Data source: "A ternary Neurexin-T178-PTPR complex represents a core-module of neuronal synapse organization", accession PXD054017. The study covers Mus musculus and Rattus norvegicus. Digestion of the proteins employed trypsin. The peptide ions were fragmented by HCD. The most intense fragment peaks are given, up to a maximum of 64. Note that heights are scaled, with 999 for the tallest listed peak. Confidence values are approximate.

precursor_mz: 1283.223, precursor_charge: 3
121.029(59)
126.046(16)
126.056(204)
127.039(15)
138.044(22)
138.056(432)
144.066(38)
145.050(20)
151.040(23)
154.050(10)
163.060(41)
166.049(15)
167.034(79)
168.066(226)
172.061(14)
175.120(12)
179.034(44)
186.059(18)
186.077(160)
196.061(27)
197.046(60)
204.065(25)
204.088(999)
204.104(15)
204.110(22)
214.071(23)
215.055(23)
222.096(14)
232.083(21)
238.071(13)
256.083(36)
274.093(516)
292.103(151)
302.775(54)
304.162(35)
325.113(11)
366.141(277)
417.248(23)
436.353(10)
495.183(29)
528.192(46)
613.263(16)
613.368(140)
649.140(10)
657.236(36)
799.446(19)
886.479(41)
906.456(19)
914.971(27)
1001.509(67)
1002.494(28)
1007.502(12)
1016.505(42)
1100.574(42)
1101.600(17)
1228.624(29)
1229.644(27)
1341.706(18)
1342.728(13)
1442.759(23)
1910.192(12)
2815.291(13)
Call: SGGNATLQVDSWPVIER, glycosylated (about 2019 Da of glycan, composition uncertain) - probable, 90%
Precursor neutral mass: 3846.647 Da
Peak labels:
121.029(59) [unassigned]
126.046(16) [unassigned]
126.056(204) [unassigned]
127.039(15) [unassigned]
138.044(22) [unassigned]
138.056(432) [oxonium HexNAc fragment]
144.066(38) [oxonium HexNAc fragment]
145.050(20) [unassigned]
151.040(23) [unassigned]
154.050(10) [unassigned]
163.060(41) [unassigned]
166.049(15) [unassigned]
167.034(79) [unassigned]
168.066(226) [oxonium HexNAc-2H2O]
172.061(14) [unassigned]
175.120(12) [y1]
179.034(44) [unassigned]
186.059(18) [unassigned]
186.077(160) [oxonium HexNAc-H2O]
196.061(27) [unassigned]
197.046(60) [unassigned]
204.065(25) [unassigned]
204.088(999) [oxonium HexNAc]
204.104(15) [unassigned]
204.110(22) [unassigned]
214.071(23) [unassigned]
215.055(23) [unassigned]
222.096(14) [unassigned]
232.083(21) [unassigned]
238.071(13) [unassigned]
256.083(36) [unassigned]
274.093(516) [oxonium NeuAc-H2O]
292.103(151) [oxonium NeuAc]
302.775(54) [unassigned]
304.162(35) [y2]
325.113(11) [unassigned]
366.141(277) [oxonium HexHexNAc]
417.248(23) [y3]
436.353(10) [unassigned]
495.183(29) [unassigned]
528.192(46) [oxonium Hex2HexNAc]
613.263(16) [unassigned]
613.368(140) [y5]
649.140(10) [unassigned]
657.236(36) [oxonium HexHexNAcNeuAc]
799.446(19) [y6]
886.479(41) [y7]
906.456(19) [unassigned]
914.971(27) [Y0^2+]
1001.509(67) [y8]
1002.494(28) [unassigned]
1007.502(12) [unassigned]
1016.505(42) [Y1^2+]
1100.574(42) [y9]
1101.600(17) [unassigned]
1228.624(29) [y10]
1229.644(27) [unassigned]
1341.706(18) [y11]
1342.728(13) [unassigned]
1442.759(23) [y12]
1910.192(12) [unassigned]
2815.291(13) [unassigned]